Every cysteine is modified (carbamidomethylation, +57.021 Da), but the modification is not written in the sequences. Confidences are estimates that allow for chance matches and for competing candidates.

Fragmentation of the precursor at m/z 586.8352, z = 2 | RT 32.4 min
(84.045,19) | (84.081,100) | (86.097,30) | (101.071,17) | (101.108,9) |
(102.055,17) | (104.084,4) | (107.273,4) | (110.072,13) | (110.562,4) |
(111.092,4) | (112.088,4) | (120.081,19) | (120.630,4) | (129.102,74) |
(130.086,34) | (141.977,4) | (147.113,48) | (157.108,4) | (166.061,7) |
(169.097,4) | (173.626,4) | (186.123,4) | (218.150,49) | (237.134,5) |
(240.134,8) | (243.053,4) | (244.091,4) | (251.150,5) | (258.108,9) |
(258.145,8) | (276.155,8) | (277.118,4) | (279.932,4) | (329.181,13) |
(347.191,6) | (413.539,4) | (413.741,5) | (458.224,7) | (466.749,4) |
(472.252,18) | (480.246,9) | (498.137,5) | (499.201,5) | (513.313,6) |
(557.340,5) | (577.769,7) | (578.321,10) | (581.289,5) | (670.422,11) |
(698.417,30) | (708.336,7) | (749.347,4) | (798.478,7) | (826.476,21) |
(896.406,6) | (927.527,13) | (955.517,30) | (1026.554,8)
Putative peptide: RVSELLQEAK (secure, 99%)
Modifications: none
Formula: C50H89N15O17
Monoisotopic mass: 1171.6561 Da
Error: -0.2 ppm
Cleavages seen: 5 of 9
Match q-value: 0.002
Species: Sparus aurata
Order not fixed by the main ion series: R1-E4
Fragment matches: Imm-E-H2O 84.045, Imm-K-NH3 84.081, Imm-L/I 86.097, Imm-Q 101.071, Imm-K 101.108, Imm-E 102.055, Imm-R-NH3 112.088, y1-H2O 129.102, y1-NH3 130.086, y1 147.113, y2 218.150, y3-H2O 329.181, y3 347.191, b7++ 413.741, y4-NH3 458.224, b4 472.252, precursor-NH3++ 578.321, a6 670.422, b6 698.417, a7 798.478, b7 826.476, a8 927.527, b8 955.517, b9 1026.554

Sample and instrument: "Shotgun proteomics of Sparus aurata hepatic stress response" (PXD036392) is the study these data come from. Sampled organism(s): Sparus aurata. Conditions of this sample: material: liver; trial: net handling; time: 45 days. Enzyme used for proteolysis: trypsin. MS used: Q Exactive.